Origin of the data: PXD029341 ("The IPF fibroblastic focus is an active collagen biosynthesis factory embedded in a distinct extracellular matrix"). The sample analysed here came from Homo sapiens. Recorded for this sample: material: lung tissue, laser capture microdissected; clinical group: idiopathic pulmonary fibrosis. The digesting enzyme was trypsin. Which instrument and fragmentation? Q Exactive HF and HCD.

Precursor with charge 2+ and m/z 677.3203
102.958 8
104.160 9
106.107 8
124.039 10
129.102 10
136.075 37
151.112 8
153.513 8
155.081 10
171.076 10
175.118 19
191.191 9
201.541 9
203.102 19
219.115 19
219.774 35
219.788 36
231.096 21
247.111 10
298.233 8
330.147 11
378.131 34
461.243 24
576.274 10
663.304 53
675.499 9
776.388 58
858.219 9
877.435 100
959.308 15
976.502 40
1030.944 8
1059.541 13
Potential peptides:
  TEM[+15.9949]VTISDASQR | 99%
PTMs: oxidation on M3
Monoisotopic mass: 1352.6242 Da
Cleavages seen: 8 of 11
Taxon: Homo sapiens
Precursor neutral mass: 1352.626 Da
Residues the ladder does not order: T1-E2, A9-Q11
Assigned peaks:
y1	175.118
y4	461.243
y5	576.274
y6	663.304
y7	776.388
y8	877.435
y9	976.502
b2	231.096
b3	378.131
y10-CH4SO	1059.541
a2	203.102
internal M[+15.9949]V-CO	219.115
internal M[+15.9949]V	247.111